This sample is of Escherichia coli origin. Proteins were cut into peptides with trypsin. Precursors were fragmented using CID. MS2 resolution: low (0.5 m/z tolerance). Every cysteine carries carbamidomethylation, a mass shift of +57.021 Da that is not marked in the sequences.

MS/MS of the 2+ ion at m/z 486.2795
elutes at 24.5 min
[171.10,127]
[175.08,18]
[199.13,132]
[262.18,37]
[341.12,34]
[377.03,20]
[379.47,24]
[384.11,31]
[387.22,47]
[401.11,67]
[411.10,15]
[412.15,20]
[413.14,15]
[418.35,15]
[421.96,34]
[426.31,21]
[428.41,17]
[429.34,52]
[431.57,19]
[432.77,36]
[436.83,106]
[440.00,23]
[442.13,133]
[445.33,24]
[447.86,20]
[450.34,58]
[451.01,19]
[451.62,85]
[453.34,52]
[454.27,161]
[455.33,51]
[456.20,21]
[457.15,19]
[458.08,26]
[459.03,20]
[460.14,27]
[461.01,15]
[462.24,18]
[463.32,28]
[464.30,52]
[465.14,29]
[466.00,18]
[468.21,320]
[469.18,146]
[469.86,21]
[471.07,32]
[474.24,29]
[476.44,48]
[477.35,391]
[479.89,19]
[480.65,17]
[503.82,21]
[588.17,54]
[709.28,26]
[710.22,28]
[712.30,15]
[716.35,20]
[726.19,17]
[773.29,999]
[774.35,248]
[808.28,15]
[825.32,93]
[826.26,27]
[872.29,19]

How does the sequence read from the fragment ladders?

Precursor m/z = 486.2795, charge = 2+, neutral mass = 970.544 Da.

Here is the y series, read from the C-terminus and starting from water plus a proton (19.018):
y ion 460.14: +441.12 = unidentified residues
y ion 588.17: +128.03 = K/Q
y ion 716.35: +128.18 = K/Q
y ion 773.29: +56.94 = G
From the final y ion to the whole peptide (MH+): 198.26 = a gap consistent with P + T, or V + V

With a proton (1.007) as the starting point, the b ladder from the N-terminus reads:
b2 199.13: +198.12 = a gap consistent with P + T, or V + V
b4 384.11: +184.98 = a gap consistent with A + N, or G + K/Q
b ion 825.32: +441.21 = unidentified residues
What remains between the final b ion and the whole peptide (MH+, less water)? 128.22 = K/Q

Between the cleavages of b 825.32 and y 460.14, by the precursor mass: 312.90 = unidentified residues

These singly charged ions give only part of the sequence: {198.12}G(K/Q)(K/Q){312.90}(K/Q).

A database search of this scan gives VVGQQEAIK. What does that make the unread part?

Gap 198.12 -> VV (198.137)
Gap 312.90 -> EAI (313.164)
Peptide mass: 970.545 Da (calculated).

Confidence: firm
Fragment assignments:
773.29 y7
477.35 parent-H2O++
774.35 y7 M+1
442.13 y4-H2O
199.13 b2
171.10 a2
436.83 y8++
825.32 b8
588.17 y5
387.22 y7++
384.11 b4
826.26 b8 M+1
460.14 y4
716.35 y6